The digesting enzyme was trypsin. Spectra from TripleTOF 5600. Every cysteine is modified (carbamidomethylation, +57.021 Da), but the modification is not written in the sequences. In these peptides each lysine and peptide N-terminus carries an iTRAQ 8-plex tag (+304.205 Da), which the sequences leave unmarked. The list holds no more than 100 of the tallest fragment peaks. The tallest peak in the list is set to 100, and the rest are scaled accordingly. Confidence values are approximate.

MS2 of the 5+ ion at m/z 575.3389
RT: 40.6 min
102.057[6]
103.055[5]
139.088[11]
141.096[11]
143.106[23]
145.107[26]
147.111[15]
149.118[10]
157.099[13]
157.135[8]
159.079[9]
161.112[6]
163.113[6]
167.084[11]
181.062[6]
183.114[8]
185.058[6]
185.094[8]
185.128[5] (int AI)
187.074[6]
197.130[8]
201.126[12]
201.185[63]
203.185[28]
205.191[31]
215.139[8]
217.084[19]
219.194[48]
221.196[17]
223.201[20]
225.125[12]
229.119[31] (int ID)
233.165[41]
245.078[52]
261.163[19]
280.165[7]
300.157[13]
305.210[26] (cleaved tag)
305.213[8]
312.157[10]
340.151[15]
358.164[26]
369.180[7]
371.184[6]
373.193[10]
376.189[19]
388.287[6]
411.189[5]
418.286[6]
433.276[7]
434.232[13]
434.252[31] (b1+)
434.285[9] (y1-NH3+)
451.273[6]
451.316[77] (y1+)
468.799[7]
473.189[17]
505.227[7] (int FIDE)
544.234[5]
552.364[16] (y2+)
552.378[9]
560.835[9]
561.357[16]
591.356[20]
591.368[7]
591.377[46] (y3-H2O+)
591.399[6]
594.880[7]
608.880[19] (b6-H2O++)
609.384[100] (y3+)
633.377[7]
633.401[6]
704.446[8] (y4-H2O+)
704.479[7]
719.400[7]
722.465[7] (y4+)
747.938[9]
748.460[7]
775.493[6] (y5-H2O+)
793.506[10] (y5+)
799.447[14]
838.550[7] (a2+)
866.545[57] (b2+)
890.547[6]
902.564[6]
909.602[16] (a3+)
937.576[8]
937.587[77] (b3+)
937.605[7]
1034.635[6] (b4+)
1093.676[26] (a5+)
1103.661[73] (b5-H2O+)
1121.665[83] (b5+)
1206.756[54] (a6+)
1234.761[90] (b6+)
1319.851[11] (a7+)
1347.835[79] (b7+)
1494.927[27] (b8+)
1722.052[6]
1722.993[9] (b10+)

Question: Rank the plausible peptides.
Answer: EKAPSIIFIDELDAIGTK
Est. probability: 99%

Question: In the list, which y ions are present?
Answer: y1, y2, y3, y4 and y5.

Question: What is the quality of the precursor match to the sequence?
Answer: theoretical_mz=575.3418; error=-5.0 ppm.

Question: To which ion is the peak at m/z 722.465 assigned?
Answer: Peak m/z 722.465 -> y4+: the last 4 residues (IGTK), charge 1+.